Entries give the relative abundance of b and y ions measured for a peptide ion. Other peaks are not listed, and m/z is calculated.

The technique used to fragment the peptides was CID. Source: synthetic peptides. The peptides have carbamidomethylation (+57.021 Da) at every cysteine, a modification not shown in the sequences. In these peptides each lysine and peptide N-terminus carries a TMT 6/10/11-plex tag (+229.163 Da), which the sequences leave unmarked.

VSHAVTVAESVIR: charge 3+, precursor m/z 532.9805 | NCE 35
* 674.383 -> 100 <y6>
* 312.687 -> 91 <b4²⁺>
* 362.221 -> 81 <b5²⁺>
* 874.499 -> 74 <y8>
* 412.745 -> 59 <b6²⁺>
* 277.168 -> 55 <b3²⁺>
* 603.346 -> 50 <y5>
* 773.452 -> 41 <y7>
* 497.798 -> 32 <b8²⁺>
* 562.319 -> 27 <b9²⁺>
* 553.330 -> 25 <b3>
* 474.303 -> 22 <y4>
* 624.367 -> 16 <b4>
* 462.279 -> 15 <b7²⁺>
* 973.568 -> 13 <y9>
* 387.271 -> 9 <y3>
* 723.435 -> 9 <b5>
* 288.203 -> 7 <y2>
* 605.835 -> 7 <b10²⁺>
* 416.271 -> 6 <b2>
* 655.369 -> 5 <b11²⁺>
* 711.911 -> 5 <b12²⁺>
* 175.119 -> 3 <y1>
* 437.753 -> 3 <y8²⁺>
* 487.287 -> 3 <y9²⁺>
* 824.483 -> 2 <b6>
* 329.239 -> 1 <b1>
* 522.806 -> 1 <y10²⁺>
* 591.336 -> 1 <y11²⁺>
* 1044.605 -> 1 <y10>

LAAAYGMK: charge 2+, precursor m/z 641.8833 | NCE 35
* 556.366 -> 100 <b4>
* 940.512 -> 27 <y7>
* 564.338 -> 21 <y3>
* 727.401 -> 21 <y4>
* 485.328 -> 19 <b3>
* 798.438 -> 19 <y5>
* 869.475 -> 18 <y6>
* 414.291 -> 16 <b2>
* 343.254 -> 15 <b1>
* 719.429 -> 12 <b5>
* 376.276 -> 10 <y1>
* 776.450 -> 7 <b6>
* 907.491 -> 7 <b7>
* 507.316 -> 5 <y2>

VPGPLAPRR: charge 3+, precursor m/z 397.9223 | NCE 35
* 483.313 -> 100 <b3>
* 432.264 -> 88 <y8²⁺>
* 428.273 -> 43 <y3>
* 329.239 -> 21 <b1>
* 509.324 -> 20 <b8²⁺>
* 175.119 -> 19 <y1>
* 499.310 -> 16 <y4>
* 693.450 -> 12 <b5>
* 355.227 -> 11 <y6²⁺>
* 214.640 -> 10 <y3²⁺>
* 250.159 -> 10 <y4²⁺>
* 383.738 -> 7 <y7²⁺>
* 612.394 -> 6 <y5>
* 764.487 -> 5 <b6>
* 306.701 -> 1 <y5²⁺>
* 331.220 -> 1 <y2>
* 863.521 -> 1 <y8>

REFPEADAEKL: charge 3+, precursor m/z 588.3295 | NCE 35
* 537.775 -> 100 <b7²⁺>
* 689.440 -> 57 <y4>
* 804.466 -> 51 <y5>
* 489.360 -> 42 <y2>
* 551.303 -> 34 <y8²⁺>
* 444.742 -> 29 <b5²⁺>
* 637.814 -> 29 <b9²⁺>
* 573.293 -> 21 <b8²⁺>
* 618.402 -> 19 <y3>
* 875.504 -> 14 <y6>
* 480.261 -> 12 <b6²⁺>
* 258.161 -> 8 <b2²⁺>
* 331.695 -> 8 <b3²⁺>
* 380.221 -> 5 <b4²⁺>
* 888.478 -> 5 <b5>
* 1074.542 -> 5 <b7>
* 515.314 -> 4 <b2>
* 662.382 -> 4 <b3>
* 386.271 -> 3 <b1>
* 502.777 -> 3 <y7²⁺>
* 624.837 -> 3 <y9²⁺>
* 816.443 -> 3 <b10²⁺>
* 959.515 -> 3 <b6>
* 1101.599 -> 3 <y8>
* 1248.667 -> 3 <y9>
* 759.435 -> 2 <b4>
* 1004.546 -> 2 <y7>
* 193.639 -> 1 <b1²⁺>
* 245.184 -> 1 <y2²⁺>
* 345.223 -> 1 <y4²⁺>
* 1274.621 -> 1 <b9>

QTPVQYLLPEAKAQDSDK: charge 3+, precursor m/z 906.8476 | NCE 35
* 1172.688 -> 100 <b8>
* 773.927 -> 83 <y10²⁺>
* 1071.104 -> 78 <b15²⁺>
* 578.335 -> 44 <y3>
* 1130.633 -> 40 <y16²⁺>
* 376.276 -> 38 <y1>
* 1172.133 -> 37 <b17²⁺>
* 892.457 -> 32 <y6>
* 1546.848 -> 27 <y10>
* 1059.604 -> 26 <b7>
* 660.880 -> 25 <y8²⁺>
* 1181.157 -> 25 <y17²⁺>
* 459.276 -> 24 <b2>
* 783.456 -> 23 <b5>
* 830.470 -> 22 <y11²⁺>
* 946.520 -> 19 <b6>
* 949.561 -> 15 <b13²⁺>
* 358.229 -> 14 <b1>
* 655.398 -> 14 <b4>
* 887.012 -> 14 <y12²⁺>
* 968.543 -> 12 <y13²⁺>
* 1013.591 -> 10 <b14²⁺>
* 1032.573 -> 10 <y14²⁺>
* 821.420 -> 9 <y5>
* 914.043 -> 9 <b12²⁺>
* 693.362 -> 8 <y4>
* 625.361 -> 5 <y7²⁺>
* 1082.107 -> 5 <y15²⁺>
* 1249.715 -> 5 <y7>
* 1398.783 -> 5 <b10>
* 1659.932 -> 5 <y11>
* 1320.752 -> 4 <y8>
* 1114.620 -> 3 <b16²⁺>
* 491.303 -> 2 <y2>
* 1449.795 -> 2 <y9>
* 1469.820 -> 2 <b11>